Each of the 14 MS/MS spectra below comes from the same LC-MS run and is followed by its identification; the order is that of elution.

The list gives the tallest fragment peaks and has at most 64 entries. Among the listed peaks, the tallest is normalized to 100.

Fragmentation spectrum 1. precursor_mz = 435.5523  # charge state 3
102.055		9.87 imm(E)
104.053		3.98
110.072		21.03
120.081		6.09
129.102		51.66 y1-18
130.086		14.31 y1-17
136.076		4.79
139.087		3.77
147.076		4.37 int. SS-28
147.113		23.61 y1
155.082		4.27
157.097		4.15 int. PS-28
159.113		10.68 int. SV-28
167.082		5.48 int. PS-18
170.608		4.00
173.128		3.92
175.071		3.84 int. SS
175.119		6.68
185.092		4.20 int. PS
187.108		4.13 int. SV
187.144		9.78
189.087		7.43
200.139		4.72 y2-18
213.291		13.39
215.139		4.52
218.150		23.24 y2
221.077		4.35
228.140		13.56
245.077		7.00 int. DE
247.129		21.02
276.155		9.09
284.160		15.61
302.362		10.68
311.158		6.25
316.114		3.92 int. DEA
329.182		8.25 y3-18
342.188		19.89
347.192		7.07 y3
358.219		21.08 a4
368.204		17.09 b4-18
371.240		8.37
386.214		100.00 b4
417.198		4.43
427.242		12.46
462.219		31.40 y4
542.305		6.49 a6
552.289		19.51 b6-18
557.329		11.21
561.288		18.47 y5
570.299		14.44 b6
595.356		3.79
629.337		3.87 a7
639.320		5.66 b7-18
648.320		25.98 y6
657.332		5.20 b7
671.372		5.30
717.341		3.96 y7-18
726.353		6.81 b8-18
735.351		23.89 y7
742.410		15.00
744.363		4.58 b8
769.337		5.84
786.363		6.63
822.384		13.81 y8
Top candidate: RGATPSSSVDEAK - firm, 99%
Theoretical neutral mass: 1303.6368 Da
Explained intensity: 66%
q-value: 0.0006
Residues the ladder does not order: R1-T4

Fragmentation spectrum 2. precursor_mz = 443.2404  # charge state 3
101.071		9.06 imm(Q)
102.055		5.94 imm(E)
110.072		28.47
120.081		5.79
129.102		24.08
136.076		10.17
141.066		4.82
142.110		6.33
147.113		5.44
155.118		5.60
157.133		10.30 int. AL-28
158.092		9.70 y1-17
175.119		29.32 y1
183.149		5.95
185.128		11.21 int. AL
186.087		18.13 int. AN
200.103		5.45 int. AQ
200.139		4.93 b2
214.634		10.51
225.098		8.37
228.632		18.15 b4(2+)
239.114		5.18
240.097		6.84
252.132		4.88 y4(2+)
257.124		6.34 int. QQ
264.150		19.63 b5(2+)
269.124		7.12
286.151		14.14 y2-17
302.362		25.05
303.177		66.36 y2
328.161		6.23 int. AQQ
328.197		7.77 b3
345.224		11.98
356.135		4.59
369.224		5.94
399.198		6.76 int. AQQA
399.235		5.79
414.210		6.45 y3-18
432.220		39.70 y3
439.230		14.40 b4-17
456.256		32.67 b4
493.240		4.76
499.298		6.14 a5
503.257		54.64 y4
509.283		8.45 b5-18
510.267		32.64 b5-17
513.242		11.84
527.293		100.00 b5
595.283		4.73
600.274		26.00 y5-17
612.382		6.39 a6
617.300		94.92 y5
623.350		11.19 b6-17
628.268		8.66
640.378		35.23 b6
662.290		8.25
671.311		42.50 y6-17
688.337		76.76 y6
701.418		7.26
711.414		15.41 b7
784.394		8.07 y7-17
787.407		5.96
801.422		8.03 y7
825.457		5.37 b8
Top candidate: KAQQALANAEQR - firm, 99%
Theoretical neutral mass: 1326.7004 Da
Explained intensity: 79%
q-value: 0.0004
Source protein: Large ribosomal subunit protein bL9 (rplI, Q5ZV51)
Organism: Legionella pneumophila
Residues the ladder does not order: K1-A2

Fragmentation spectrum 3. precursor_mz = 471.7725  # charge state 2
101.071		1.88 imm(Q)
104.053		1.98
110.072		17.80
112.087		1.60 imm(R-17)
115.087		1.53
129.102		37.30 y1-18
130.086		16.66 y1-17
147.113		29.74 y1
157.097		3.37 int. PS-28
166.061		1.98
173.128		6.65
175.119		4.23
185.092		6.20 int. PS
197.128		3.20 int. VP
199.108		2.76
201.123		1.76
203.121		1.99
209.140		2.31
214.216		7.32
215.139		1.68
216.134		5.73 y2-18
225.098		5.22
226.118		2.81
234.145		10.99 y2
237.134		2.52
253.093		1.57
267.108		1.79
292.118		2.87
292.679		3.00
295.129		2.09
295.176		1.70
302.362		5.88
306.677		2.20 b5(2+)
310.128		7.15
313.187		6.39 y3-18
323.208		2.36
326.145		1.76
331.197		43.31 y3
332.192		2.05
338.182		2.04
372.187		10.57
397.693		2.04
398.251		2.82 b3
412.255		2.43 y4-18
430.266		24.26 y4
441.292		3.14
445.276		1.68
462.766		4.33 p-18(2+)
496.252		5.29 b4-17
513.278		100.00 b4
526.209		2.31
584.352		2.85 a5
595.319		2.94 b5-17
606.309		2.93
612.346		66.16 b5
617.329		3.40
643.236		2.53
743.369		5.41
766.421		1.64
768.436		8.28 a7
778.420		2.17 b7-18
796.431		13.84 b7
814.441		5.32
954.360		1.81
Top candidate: RLQDVPSK - firm, 99%
Theoretical neutral mass: 941.5294 Da
Explained intensity: 74%
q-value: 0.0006
Residues the ladder does not order: R1-Q3

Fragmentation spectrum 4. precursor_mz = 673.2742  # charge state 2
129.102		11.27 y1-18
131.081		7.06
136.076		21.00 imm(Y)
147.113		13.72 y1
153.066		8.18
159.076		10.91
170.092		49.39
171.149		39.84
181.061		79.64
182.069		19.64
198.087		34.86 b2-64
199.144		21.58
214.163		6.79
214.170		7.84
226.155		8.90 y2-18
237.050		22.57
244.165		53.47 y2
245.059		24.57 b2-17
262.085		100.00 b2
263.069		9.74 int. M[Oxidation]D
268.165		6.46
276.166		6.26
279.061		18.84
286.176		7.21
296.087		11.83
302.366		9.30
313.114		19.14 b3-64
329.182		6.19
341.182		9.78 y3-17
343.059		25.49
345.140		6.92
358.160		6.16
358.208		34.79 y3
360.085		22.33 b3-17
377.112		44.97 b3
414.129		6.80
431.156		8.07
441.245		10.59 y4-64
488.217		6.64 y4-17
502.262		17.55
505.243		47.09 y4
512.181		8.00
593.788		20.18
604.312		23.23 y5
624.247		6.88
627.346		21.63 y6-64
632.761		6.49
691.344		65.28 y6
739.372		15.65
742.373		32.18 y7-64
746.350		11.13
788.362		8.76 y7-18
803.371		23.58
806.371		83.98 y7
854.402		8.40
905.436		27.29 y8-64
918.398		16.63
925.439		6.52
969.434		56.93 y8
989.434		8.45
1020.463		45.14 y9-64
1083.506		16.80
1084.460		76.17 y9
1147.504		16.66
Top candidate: NM[Oxidation]DYDSVM[Oxidation]NPK - firm, 99%
Theoretical neutral mass: 1344.5326 Da
Explained intensity: 61%
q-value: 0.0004
Source protein: Trigger factor (tig, Q5ZUD8)
Organism: Legionella pneumophila
Residues the ladder does not order: N1-M2

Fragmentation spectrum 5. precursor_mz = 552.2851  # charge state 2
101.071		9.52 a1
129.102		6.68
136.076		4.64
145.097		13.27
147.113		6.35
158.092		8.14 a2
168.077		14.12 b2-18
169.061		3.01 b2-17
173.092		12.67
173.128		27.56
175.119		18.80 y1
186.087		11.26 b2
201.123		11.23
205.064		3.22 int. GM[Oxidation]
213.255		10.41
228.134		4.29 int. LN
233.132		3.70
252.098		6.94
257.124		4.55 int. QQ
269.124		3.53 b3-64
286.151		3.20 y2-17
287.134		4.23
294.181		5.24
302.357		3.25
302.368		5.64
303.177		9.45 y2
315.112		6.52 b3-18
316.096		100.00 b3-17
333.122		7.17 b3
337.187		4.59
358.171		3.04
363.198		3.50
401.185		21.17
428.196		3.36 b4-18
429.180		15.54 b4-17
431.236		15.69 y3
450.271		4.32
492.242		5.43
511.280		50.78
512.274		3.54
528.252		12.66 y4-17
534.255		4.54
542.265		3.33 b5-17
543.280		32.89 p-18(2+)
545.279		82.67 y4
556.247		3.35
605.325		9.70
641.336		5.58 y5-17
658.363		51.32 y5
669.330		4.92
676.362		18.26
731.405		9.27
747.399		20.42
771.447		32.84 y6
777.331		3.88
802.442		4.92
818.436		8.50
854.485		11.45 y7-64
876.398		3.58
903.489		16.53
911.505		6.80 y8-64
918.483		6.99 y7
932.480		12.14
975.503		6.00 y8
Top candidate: QGM[Oxidation]LLNQQR - firm, 99%
Theoretical neutral mass: 1102.5553 Da
Explained intensity: 59%
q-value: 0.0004
Residues the ladder does not order: none

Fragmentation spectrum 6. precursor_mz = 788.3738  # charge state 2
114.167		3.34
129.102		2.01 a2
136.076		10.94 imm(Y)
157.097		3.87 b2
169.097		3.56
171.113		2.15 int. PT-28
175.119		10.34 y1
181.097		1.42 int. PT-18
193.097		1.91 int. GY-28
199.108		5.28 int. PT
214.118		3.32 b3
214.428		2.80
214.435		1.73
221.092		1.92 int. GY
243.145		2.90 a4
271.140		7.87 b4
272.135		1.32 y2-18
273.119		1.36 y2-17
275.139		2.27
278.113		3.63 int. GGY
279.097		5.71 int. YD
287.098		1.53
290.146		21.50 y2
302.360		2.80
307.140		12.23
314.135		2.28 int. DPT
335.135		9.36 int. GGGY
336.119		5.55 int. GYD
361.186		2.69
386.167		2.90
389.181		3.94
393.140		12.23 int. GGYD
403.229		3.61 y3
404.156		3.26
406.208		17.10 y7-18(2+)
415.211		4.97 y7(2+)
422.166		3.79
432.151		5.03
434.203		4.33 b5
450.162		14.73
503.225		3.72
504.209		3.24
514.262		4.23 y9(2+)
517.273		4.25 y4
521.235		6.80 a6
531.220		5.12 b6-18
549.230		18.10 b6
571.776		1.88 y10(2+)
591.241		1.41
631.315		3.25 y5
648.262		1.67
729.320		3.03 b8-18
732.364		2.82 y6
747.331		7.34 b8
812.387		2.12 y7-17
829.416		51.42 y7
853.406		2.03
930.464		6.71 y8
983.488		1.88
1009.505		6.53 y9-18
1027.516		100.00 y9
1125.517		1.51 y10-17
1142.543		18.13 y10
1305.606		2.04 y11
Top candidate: VGGGYDPTPTNNIDR - firm, 99%
Theoretical neutral mass: 1574.7325 Da
Explained intensity: 83%
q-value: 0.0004
Residues the ladder does not order: V1-G2

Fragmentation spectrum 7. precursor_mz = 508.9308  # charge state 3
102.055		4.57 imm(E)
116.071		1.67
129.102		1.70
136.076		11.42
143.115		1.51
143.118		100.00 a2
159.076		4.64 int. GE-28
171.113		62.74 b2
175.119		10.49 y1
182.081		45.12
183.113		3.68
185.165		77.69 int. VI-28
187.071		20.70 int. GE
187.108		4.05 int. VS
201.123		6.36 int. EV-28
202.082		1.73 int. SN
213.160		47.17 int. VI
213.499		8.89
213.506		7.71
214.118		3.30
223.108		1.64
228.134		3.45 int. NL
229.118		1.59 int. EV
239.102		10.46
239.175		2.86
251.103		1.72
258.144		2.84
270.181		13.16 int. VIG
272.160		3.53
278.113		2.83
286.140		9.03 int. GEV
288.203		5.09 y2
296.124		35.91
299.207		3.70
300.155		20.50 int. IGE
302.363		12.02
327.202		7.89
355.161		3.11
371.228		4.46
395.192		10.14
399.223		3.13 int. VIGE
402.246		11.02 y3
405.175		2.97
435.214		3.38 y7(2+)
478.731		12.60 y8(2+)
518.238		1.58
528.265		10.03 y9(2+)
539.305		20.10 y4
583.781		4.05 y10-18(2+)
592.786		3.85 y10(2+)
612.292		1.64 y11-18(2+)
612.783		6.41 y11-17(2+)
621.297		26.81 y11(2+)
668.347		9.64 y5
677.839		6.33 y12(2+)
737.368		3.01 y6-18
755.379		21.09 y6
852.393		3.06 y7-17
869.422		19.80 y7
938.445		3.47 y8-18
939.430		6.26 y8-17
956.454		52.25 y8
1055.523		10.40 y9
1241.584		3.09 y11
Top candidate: AVIGEVSNSEHNLR - firm, 99%
Theoretical neutral mass: 1523.7692 Da
Explained intensity: 77%
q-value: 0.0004
Source protein: Large ribosomal subunit protein uL2 (rplB, Q5ZYP0)
Organism: Legionella pneumophila
Residues the ladder does not order: A1-V2

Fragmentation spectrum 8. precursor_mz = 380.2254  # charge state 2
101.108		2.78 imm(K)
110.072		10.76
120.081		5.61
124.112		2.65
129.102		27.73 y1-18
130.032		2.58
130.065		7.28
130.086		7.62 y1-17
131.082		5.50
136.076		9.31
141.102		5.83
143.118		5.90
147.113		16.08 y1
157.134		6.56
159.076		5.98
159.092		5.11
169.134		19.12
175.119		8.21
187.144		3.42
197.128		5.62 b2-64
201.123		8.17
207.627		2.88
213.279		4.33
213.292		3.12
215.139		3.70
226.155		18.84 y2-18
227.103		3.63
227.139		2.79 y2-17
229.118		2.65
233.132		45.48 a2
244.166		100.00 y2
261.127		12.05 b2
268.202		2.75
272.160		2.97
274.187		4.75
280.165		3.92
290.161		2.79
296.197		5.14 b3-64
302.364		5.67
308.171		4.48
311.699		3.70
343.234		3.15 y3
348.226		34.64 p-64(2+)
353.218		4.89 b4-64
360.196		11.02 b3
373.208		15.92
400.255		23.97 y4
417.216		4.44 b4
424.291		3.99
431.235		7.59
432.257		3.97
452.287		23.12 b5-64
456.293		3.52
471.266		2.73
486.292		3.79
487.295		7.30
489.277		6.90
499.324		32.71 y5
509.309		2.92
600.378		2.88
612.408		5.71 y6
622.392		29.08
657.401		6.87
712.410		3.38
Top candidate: M[Oxidation]LVGVPK - firm, 99%
Theoretical neutral mass: 758.4360 Da
Explained intensity: 59%
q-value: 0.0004
Source protein: Alanine dehydrogenase (ald, A0A131MLB3)
Organism: Legionella pneumophila
Residues the ladder does not order: none

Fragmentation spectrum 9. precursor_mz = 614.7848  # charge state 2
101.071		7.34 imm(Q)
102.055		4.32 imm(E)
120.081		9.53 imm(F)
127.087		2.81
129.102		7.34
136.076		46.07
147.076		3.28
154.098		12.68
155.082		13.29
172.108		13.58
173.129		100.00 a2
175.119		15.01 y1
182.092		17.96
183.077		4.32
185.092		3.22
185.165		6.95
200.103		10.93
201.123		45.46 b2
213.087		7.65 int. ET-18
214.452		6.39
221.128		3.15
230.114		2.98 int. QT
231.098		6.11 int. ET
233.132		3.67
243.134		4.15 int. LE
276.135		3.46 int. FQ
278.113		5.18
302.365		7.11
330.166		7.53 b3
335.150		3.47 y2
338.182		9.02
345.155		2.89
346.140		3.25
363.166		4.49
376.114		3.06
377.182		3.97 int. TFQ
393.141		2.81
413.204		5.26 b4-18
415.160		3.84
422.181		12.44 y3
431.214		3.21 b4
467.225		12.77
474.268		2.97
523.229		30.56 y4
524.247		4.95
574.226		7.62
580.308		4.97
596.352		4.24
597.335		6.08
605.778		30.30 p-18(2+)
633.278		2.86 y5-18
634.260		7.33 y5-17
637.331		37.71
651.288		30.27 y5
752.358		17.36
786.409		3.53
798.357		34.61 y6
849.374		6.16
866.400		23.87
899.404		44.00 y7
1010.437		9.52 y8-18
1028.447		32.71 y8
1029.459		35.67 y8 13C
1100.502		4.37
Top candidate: SLETFQTSC[Carbamidomethyl]R - firm, 99%
Theoretical neutral mass: 1227.5554 Da
Explained intensity: 60%
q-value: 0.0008
Residues the ladder does not order: S1-L2

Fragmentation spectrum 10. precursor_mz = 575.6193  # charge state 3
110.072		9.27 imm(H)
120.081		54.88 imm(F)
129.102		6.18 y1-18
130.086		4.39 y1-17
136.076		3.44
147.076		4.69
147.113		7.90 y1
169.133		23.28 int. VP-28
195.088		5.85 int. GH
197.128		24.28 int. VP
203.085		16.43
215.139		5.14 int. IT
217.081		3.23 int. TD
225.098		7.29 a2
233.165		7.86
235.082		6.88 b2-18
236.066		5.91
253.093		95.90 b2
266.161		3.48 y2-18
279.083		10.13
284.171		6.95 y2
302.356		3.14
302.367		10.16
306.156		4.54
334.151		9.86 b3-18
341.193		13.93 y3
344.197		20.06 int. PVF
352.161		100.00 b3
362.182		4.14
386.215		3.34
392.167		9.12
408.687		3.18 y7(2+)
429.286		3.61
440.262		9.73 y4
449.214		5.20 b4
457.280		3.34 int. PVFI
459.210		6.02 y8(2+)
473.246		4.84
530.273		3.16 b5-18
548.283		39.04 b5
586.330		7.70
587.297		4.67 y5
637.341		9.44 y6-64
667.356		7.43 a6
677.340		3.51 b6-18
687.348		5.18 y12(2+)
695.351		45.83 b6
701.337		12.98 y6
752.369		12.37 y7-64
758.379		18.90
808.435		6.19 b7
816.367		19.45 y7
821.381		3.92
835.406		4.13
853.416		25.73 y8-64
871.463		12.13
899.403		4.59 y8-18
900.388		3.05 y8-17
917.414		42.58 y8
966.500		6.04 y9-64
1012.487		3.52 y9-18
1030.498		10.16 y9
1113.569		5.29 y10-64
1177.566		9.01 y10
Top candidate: DHVPVFITDNM[Oxidation]VGHK - firm, 99%
Theoretical neutral mass: 1723.8352 Da
Explained intensity: 84%
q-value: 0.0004
Source protein: Small ribosomal subunit protein uS19 (rpsS, Q5X855)
Organism: Legionella pneumophila
Residues the ladder does not order: D1-H2

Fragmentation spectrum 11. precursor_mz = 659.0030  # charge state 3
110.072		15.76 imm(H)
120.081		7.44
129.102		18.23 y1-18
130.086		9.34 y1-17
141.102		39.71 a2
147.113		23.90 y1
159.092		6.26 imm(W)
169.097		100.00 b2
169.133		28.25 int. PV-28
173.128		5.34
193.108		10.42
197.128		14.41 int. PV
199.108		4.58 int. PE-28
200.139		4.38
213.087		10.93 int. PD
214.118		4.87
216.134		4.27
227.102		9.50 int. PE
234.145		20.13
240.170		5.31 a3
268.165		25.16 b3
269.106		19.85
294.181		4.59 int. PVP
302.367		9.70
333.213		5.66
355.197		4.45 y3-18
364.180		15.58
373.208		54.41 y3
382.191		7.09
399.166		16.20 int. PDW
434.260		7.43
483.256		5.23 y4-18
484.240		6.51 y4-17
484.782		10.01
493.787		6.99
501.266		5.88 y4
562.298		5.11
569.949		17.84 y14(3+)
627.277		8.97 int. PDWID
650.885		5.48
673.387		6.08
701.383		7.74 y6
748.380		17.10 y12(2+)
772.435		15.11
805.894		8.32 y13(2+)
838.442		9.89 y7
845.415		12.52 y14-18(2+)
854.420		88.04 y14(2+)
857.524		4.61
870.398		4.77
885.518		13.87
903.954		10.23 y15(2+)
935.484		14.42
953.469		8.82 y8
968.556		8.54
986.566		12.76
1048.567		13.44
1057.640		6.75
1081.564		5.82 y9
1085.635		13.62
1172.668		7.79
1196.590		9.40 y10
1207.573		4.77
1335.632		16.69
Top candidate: APVPDWIDKDHSIQPEK - firm, 99%
Theoretical neutral mass: 1973.9847 Da
Explained intensity: 68%
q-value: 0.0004
Source protein: Protein translocase subunit SecA (secA, Q5ZVH7)
Organism: Legionella pneumophila
Residues the ladder does not order: A1-P2, W6-I7, S12-I13, P15-E16

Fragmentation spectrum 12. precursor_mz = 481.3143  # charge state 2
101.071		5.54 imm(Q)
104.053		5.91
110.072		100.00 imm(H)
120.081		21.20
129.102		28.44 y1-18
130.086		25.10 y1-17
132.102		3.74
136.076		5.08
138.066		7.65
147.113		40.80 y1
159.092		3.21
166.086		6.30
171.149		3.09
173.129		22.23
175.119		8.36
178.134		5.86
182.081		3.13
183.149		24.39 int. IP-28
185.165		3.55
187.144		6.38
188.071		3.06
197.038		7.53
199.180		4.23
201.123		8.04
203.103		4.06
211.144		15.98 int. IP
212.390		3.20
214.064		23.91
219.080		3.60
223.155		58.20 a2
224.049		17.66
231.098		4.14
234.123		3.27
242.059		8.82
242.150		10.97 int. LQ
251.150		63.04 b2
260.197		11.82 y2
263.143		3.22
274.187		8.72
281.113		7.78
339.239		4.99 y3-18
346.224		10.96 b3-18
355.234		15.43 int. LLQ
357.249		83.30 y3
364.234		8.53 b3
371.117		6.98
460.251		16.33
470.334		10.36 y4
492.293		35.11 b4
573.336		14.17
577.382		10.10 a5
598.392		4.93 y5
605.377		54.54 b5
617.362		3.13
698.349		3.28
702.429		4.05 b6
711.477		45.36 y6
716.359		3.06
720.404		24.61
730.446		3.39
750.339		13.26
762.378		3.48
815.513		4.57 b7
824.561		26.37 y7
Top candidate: HLLQIPLK - firm, 99%
Theoretical neutral mass: 960.6120 Da
Explained intensity: 69%
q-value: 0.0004
Source protein: Type 4 apparatus protein DotZ (dotZ, Q5ZV91)
Organism: Legionella pneumophila
Residues the ladder does not order: none

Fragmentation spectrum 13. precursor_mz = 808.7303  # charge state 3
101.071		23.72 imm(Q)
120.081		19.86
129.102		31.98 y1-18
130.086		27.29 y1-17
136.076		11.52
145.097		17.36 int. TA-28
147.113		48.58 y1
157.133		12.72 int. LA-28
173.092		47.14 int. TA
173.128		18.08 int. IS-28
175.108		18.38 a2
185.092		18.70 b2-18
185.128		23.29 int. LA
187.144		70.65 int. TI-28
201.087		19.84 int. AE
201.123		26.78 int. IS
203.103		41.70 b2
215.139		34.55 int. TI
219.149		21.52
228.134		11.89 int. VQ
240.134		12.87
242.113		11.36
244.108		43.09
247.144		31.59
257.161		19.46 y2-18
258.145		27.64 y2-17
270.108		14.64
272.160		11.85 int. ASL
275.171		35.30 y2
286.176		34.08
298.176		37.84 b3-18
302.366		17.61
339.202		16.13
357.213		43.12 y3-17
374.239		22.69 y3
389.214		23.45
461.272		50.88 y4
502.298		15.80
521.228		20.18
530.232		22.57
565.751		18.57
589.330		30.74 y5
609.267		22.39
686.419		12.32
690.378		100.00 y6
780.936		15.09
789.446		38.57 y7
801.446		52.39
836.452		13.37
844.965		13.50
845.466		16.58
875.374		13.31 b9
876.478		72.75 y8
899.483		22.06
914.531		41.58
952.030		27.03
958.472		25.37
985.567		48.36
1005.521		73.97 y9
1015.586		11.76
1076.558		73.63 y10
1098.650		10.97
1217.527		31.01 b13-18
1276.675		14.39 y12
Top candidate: TTISNDAGDTTASLAESVTQSVQK - firm, 99%
Theoretical neutral mass: 2423.1664 Da
Explained intensity: 64%
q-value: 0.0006
Source protein: Putative Fis-like DNA-binding protein (fis_1, A0A0C9PC59)
Organism: Legionella pneumophila
Residues the ladder does not order: I3-D9, T10-A12, S13-L14

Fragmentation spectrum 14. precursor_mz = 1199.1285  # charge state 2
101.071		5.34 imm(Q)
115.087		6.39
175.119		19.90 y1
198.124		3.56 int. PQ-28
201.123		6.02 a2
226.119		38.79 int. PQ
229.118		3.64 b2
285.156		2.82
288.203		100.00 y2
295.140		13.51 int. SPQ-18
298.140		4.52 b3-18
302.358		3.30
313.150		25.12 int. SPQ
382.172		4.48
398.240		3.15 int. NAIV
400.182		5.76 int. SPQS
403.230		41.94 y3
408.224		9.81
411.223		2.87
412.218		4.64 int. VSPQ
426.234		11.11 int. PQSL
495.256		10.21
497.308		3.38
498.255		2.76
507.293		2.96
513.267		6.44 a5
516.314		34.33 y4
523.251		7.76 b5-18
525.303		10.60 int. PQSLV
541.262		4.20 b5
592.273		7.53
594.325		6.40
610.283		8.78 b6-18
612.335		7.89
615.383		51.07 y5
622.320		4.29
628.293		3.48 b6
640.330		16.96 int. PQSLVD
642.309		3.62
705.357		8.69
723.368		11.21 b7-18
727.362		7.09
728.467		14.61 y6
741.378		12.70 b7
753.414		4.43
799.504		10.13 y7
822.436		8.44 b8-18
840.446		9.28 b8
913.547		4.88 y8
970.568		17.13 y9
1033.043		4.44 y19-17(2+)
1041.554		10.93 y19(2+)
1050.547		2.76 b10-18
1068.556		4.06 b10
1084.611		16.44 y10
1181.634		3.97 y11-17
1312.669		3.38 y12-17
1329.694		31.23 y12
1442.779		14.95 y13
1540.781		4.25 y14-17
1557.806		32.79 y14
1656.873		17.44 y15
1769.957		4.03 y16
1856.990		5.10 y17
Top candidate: EVSPQSLVDLMNNGNAIVIDIR - firm, 99%
Theoretical neutral mass: 2396.2370 Da
Explained intensity: 87%
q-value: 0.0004
Source protein: Rhodanese sulfurtransferase like protein (pspE, A0A131MSK0)
Organism: Legionella pneumophila
Residues the ladder does not order: E1-V2, P4-Q5, M11-N12

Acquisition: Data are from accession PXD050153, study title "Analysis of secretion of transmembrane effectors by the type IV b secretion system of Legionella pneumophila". Species: Legionella pneumophila. The digesting enzyme was trypsin. Acquisition: HCD on Q Exactive.